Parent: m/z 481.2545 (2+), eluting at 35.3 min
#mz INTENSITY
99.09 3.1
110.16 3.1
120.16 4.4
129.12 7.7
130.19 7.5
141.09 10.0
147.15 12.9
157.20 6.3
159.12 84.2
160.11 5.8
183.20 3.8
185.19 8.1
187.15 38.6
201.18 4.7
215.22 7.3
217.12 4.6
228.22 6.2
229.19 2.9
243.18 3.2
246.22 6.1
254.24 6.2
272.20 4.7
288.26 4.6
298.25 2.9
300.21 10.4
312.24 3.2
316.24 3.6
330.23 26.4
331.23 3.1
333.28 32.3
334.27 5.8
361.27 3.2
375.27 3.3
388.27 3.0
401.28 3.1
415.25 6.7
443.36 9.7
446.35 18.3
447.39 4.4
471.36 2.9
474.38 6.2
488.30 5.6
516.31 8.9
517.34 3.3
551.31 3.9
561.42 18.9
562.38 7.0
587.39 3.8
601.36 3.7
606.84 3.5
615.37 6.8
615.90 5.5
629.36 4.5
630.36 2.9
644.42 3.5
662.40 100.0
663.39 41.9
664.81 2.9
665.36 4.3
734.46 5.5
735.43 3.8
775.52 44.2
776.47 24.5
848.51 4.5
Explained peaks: y1 147.15, y2 333.28, y3 446.35, y4 561.42, y5 662.40, y6 775.52, b2 187.15, b3 300.21, b4 401.28, b5 516.31, b6 629.36, y2-NH3 316.24, y5-H2O 644.42, a3 272.20, a5 488.30, a6 601.36, y3 M+1 447.39, b5 M+1 517.34, y4 M+1 562.38, y5 M+1 663.39, y6 M+1 776.47
Proposed sequence: DAITDLWK 0.99
Monoisotopic mass: 960.4916 Da; Share of listed intensity explained: 56%; Source protein: Radical SAM domain protein (Nmar_0336, A9A448); Organism: Nitrosopumilus maritimus; Residues the ladder does not order: D1-A2

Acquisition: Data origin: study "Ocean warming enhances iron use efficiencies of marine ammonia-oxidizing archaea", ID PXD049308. Sample organism: Nitrosopumilus maritimus SCM1. Conditions of this sample: strain: SCM1; material: whole cells; medium: trace metal clean medium with 1 mM ammonia. Digestion was done with trypsin. Instrument: Orbitrap Fusion. Fragments were measured at unit resolution, so match them within 0.5 m/z.